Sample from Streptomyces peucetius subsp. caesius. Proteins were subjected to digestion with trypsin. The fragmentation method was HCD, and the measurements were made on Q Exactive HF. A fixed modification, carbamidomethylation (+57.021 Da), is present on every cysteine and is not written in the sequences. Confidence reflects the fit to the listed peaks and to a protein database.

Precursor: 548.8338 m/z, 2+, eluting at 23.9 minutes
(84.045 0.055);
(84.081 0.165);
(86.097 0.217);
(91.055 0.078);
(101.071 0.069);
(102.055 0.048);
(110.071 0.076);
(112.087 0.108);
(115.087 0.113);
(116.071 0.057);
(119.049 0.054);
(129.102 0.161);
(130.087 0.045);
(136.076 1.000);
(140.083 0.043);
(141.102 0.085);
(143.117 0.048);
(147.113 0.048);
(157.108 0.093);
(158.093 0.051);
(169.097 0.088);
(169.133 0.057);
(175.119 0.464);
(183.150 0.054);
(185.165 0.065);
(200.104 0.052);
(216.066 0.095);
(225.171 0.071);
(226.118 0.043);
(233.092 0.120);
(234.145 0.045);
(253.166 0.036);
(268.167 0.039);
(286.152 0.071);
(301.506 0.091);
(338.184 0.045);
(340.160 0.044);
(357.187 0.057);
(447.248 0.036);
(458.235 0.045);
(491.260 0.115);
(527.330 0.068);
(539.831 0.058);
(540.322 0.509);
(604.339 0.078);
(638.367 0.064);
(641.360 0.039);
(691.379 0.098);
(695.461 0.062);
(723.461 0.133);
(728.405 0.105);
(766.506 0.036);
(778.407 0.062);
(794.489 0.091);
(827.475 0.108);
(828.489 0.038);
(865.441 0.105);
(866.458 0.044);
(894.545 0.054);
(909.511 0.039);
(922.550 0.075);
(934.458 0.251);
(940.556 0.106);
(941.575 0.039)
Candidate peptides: {"RLVASPVAQR": "99%"}
Molecular formula: C47H85N17O13 | Error: +1.6 ppm | Bond coverage: 6 of 9 | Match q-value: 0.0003 | Protein match: Methionyl-tRNA formyltransferase (fmt, A0ABY6I254) | Position in protein: 43-52 | Measured neutral mass: 1095.653 Da | Residues the ladder does not order: A4-S5, P6-A8
Interpreted peaks:
(84.045 0.055) = Imm-Q-NH3;
(84.081 0.165) = none;
(86.097 0.217) = Imm-L/I;
(91.055 0.078) = none;
(101.071 0.069) = Imm-Q;
(102.055 0.048) = none;
(110.071 0.076) = none;
(112.087 0.108) = Imm-R-NH3;
(115.087 0.113) = none;
(116.071 0.057) = none;
(119.049 0.054) = none;
(129.102 0.161) = none;
(130.087 0.045) = none;
(136.076 1.000) = none;
(140.083 0.043) = none;
(141.102 0.085) = none;
(143.117 0.048) = none;
(147.113 0.048) = none;
(157.108 0.093) = y1-H2O;
(158.093 0.051) = y1-NH3;
(169.097 0.088) = none;
(169.133 0.057) = none;
(175.119 0.464) = y1;
(183.150 0.054) = none;
(185.165 0.065) = none;
(200.104 0.052) = none;
(216.066 0.095) = none;
(225.171 0.071) = none;
(226.118 0.043) = none;
(233.092 0.120) = none;
(234.145 0.045) = none;
(253.166 0.036) = b2-NH3;
(268.167 0.039) = int PVA;
(286.152 0.071) = y2-NH3;
(301.506 0.091) = none;
(338.184 0.045) = none;
(340.160 0.044) = none;
(357.187 0.057) = y3-NH3;
(447.248 0.036) = none;
(458.235 0.045) = none;
(491.260 0.115) = none;
(527.330 0.068) = b5;
(539.831 0.058) = precursor-H2O²⁺;
(540.322 0.509) = precursor-NH3²⁺;
(604.339 0.078) = none;
(638.367 0.064) = none;
(641.360 0.039) = none;
(691.379 0.098) = none;
(695.461 0.062) = none;
(723.461 0.133) = none;
(728.405 0.105) = y7;
(766.506 0.036) = none;
(778.407 0.062) = none;
(794.489 0.091) = b8;
(827.475 0.108) = y8;
(828.489 0.038) = none;
(865.441 0.105) = none;
(866.458 0.044) = none;
(894.545 0.054) = none;
(909.511 0.039) = none;
(922.550 0.075) = b9;
(934.458 0.251) = none;
(940.556 0.106) = y9;
(941.575 0.039) = none